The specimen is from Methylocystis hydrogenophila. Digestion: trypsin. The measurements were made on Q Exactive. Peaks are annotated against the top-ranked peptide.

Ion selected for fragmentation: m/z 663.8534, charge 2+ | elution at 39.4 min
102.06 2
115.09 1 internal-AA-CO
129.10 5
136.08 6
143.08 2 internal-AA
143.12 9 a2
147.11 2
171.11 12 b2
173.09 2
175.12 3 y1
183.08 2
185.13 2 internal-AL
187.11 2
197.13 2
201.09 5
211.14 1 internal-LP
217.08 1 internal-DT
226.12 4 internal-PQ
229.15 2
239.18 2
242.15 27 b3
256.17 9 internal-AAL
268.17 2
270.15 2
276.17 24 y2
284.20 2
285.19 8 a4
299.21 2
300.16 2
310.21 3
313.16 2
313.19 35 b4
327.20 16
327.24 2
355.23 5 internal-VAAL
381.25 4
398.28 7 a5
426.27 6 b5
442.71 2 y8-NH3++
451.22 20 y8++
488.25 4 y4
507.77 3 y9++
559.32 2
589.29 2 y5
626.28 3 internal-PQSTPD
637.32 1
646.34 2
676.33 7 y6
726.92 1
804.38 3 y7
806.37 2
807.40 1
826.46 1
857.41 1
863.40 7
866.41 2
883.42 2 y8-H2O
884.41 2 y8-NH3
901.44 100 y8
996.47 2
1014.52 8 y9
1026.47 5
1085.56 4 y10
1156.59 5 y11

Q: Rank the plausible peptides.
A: AVAALPQSTPDTR (confident, 99%)

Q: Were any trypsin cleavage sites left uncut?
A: No missed sites.